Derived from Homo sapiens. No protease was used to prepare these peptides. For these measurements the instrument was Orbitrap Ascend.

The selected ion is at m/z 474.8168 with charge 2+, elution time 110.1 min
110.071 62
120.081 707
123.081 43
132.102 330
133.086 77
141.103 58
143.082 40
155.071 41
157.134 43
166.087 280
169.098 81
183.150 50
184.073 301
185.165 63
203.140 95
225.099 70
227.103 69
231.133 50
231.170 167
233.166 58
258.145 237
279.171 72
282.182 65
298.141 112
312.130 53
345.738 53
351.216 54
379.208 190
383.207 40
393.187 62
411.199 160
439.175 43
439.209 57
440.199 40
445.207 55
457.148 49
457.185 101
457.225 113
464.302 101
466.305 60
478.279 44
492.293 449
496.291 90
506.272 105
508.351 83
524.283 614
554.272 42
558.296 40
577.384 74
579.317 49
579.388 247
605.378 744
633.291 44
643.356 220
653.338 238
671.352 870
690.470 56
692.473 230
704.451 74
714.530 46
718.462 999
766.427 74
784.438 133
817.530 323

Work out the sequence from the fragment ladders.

Precursor record: m/z 474.8168 | charge 2+ | neutral mass 947.619 Da.

With a proton (1.007) as the starting point, the b ladder from the N-terminus reads:
b2 143.082: +142.075 = maybe A + A
b4 379.208: +236.126 = maybe H + V; order not shown
b5 492.293: +113.085 = L/I
b6 605.378: +113.085 = L/I
b7 718.462: +113.084 = L/I
b8 817.530: +99.068 = V
Interval from the last b ion to the full peptide (MH+ less H2O): 113.09 = L/I

Sequence with mass gaps: <gap 142.075><gap 236.126>LLLVL. Mass does not tell L from I, so L stands for either.

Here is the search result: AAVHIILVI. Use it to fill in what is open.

Gap 142.075 -> AA (142.074)
Gap 236.126 -> VH (236.127)
The whole peptide comes to 947.617 Da, against 947.619 measured.

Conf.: 0.98
What each peak is: 132.102 (y1), 231.170 (y2), 143.082 (b2), 379.208 (b4), 492.293 (b5), 605.378 (b6), 718.462 (b7), 817.530 (b8), 351.216 (a4), 464.302 (a5), 577.384 (a6), 690.470 (a7), 466.305 (precursor-17^2), 110.071 (imm. H)